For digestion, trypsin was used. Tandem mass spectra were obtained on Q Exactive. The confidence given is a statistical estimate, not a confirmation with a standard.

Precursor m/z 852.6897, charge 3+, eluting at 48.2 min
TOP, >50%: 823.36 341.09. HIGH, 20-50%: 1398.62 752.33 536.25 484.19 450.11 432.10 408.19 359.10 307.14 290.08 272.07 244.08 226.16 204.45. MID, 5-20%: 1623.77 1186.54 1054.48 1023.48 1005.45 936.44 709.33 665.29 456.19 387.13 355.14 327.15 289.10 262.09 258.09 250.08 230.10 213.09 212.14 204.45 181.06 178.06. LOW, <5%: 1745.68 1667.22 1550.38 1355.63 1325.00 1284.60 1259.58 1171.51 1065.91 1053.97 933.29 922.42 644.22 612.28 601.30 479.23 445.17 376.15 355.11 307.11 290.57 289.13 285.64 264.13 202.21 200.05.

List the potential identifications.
{"EC[+57.0215]C[+57.0215]PPC[+57.0215]EPKPDYSIASEGATC[+57.0215]K": "secure"}

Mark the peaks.
internal PD	213.09
internal PK	226.16
internal C[+57.0215]P-CO	230.10
internal C[+57.0215]P	258.09
a2	262.09
b2-H2O	272.07
y2-H2O	289.13
b2	290.08
y2	307.14
internal C[+57.0215]PP	355.14
internal PDY	376.15
internal PC[+57.0215]E	387.13
y3	408.19
b3-H2O	432.10
b3	450.11
y4	479.23
internal PPC[+57.0215]E	484.19
y5	536.25
internal PKPDY	601.30
internal PC[+57.0215]EPK	612.28
b5	644.22
y6	665.29
internal PPC[+57.0215]EPK	709.33
y7	752.33
y8	823.36
b7	933.29
y9	936.44
y18++	1005.45
y10	1023.48
y19++	1053.97
y11	1186.54
y13	1398.62
y15	1623.77

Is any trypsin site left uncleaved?
None were missed.

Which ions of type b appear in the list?
b2, b3, b5 and b7.

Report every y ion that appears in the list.
y2, y3, y4, y5, y6, y7, y8, y9, y10, y11, y13, y15, y18 and y19.